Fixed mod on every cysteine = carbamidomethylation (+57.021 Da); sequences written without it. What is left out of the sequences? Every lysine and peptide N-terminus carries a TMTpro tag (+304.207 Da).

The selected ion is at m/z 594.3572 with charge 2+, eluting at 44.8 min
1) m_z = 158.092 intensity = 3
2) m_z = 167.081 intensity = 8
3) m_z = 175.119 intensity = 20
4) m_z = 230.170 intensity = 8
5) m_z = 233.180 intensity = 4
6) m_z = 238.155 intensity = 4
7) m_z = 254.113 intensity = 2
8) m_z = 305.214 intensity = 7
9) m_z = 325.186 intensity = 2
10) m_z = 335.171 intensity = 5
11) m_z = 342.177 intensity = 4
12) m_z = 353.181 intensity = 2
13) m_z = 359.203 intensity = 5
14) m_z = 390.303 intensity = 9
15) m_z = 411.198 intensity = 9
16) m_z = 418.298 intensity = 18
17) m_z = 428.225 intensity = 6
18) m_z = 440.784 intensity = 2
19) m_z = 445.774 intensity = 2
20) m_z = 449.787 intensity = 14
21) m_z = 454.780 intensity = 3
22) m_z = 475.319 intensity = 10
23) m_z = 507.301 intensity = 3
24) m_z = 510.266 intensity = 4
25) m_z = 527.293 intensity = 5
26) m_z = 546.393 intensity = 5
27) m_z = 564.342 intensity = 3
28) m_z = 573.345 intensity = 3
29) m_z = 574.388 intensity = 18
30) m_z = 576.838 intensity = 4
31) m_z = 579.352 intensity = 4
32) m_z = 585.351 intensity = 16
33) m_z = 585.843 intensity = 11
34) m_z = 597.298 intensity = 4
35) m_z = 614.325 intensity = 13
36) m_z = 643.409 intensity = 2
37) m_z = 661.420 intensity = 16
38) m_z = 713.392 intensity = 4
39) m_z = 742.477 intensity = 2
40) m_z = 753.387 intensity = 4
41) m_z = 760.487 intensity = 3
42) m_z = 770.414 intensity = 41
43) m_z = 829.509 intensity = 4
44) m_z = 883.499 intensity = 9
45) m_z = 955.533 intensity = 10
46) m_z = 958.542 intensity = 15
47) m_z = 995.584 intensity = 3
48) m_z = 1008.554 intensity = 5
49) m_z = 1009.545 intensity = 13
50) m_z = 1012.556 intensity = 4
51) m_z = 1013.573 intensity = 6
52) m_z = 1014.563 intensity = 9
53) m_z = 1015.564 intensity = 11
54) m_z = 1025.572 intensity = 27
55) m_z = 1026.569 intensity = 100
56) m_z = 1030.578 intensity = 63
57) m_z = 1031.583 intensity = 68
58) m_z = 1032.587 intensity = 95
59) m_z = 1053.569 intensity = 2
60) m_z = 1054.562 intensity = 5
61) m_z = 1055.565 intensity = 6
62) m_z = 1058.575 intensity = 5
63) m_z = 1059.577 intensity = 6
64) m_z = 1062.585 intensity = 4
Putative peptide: LGVSVS[Dehydrated]PSR
P(correct): 90%
PTMs: dehydration on S6
Monoisotopic mass: 1186.6995 Da
From protein: Zinc finger CCCH domain-containing protein 18 (ZC3H18, Q86VM9)
Residues: 529-537
Taxon: Homo sapiens
Observed mass: 1186.700 Da
Order not shown by the fragments: P7-S8
Fragment annotation: 158.09 = y1-NH3 | 175.12 = y1 | 254.11 = internal S[Dehydrated]PS | 305.21 = tag ion | 342.18 = y3-NH3 | 353.18 = internal SVS[Dehydrated]P | 359.20 = y3 | 390.30 = a1 | 411.20 = y4-NH3 | 418.30 = b1 | 428.23 = y4 | 475.32 = b2 | 510.27 = y5-NH3 | 527.29 = y5 | 546.39 = a3 | 574.39 = b3 | 585.35 = p-H2O 2+ | 585.84 = p-NH3 2+ | 597.30 = y6-NH3 | 614.33 = y6 | 643.41 = b4-H2O | 661.42 = b4 | 713.39 = y7 | 742.48 = b5-H2O | 753.39 = y8-NH3 | 760.49 = b5 | 770.41 = y8 | 829.51 = b6 | 995.58 = b8-H2O

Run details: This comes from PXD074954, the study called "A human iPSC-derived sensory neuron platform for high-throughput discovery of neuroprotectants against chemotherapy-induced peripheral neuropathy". Organism of origin: Homo sapiens. Recorded for this sample: run type: fraction series; extract: Fe-NTA phosphopeptide enrichment; fraction: 24. Proteins were subjected to digestion with trypsin. Mass spectrometer: Orbitrap Ascend. Fragmentation method: HCD.